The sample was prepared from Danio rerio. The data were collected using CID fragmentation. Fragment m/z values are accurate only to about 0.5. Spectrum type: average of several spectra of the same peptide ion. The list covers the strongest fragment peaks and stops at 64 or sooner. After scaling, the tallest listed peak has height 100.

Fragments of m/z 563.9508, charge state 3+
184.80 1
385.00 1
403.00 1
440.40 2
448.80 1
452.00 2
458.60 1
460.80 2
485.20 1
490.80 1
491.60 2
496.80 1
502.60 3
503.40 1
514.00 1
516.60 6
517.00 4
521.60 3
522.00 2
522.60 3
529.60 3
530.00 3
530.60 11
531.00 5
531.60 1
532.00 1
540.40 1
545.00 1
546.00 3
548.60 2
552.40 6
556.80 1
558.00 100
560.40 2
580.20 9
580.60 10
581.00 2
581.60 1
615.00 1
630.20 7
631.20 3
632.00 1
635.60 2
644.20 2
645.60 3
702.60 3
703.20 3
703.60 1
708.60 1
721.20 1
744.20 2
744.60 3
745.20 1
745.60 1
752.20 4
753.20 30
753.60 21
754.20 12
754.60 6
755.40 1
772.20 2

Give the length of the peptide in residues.
The peptide has 15 residues.

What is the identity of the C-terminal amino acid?
Lysine (K).

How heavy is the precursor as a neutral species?
1688.831 Da. Working: subtract the proton mass 1.00728 from the m/z, then multiply by 3.

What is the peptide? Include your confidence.
ALTNMTHQYGGIQQK (confidence 99%)

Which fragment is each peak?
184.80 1 ?
385.00 1 ?
403.00 1 ?
440.40 2 ?
448.80 1 ?
452.00 2 ?
458.60 1 ?
460.80 2 ?
485.20 1 ?
490.80 1 ?
491.60 2 ?
496.80 1 ?
502.60 3 ?
503.40 1 ?
514.00 1 ?
516.60 6 ?
517.00 4 ?
521.60 3 ?
522.00 2 ?
522.60 3 ?
529.60 3 y9^2+
530.00 3 ?
530.60 11 b9^2+
531.00 5 ?
531.60 1 ?
532.00 1 ?
540.40 1 ?
545.00 1 ?
546.00 3 ?
548.60 2 ?
552.40 6 ?
556.80 1 ?
558.00 100 p-H2O^3+
560.40 2 ?
580.20 9 ?
580.60 10 y10^2+
581.00 2 ?
581.60 1 ?
615.00 1 ?
630.20 7 y6
631.20 3 y6 isotope
632.00 1 ?
635.60 2 ?
644.20 2 b12^2+
645.60 3 y11^2+
702.60 3 ?
703.20 3 ?
703.60 1 ?
708.60 1 ?
721.20 1 ?
744.20 2 ?
744.60 3 ?
745.20 1 ?
745.60 1 ?
752.20 4 b7-NH3
753.20 30 y13^2+
753.60 21 ?
754.20 12 ?
754.60 6 ?
755.40 1 ?
772.20 2 ?

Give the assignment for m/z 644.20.
What appears at m/z 644.20 is b12^2+, namely the first 12 residues (ALTNMTHQYGGI), charge 2+.

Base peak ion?
The signal at m/z 558.00 corresponds to p-H2O^3+, namely the whole peptide after loss of water.

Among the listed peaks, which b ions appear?
b9 and b12.